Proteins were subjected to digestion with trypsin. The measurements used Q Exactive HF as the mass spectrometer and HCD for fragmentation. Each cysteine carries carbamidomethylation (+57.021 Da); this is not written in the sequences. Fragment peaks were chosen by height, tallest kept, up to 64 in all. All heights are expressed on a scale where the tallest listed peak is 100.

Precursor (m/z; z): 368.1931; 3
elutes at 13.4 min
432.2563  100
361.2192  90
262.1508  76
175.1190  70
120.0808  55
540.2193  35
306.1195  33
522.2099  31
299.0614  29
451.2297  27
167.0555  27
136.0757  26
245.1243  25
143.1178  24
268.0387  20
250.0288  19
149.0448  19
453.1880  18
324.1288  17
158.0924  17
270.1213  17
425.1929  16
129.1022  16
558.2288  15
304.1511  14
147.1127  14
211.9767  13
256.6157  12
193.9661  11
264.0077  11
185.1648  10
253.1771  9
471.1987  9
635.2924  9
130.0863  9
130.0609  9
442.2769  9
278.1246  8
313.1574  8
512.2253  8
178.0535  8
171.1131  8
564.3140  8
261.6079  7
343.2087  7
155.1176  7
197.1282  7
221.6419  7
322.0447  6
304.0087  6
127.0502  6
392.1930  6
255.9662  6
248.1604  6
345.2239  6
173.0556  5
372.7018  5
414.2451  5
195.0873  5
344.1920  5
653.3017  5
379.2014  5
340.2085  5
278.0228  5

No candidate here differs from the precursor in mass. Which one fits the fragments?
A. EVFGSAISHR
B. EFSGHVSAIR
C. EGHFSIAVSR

Answer: C (EGHFSIAVSR).

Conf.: confident
Assignments: {"imm(F)": 120.0808, "internal AV-CO": 143.1178, "y1-NH3": 158.0924, "internal AV": 171.1131, "y1": 175.1190, "internal GH": 195.0873, "y2-NH3": 245.1243, "y2": 262.1508, "b3-H2O": 306.1195, "b3": 324.1288, "y3-H2O": 343.2087, "y3-NH3": 344.1920, "y3": 361.2192, "y4-H2O": 414.2451, "y4": 432.2563, "b4-H2O": 453.1880, "b4": 471.1987, "b5-H2O": 540.2193, "b5": 558.2288, "b6-H2O": 653.3017}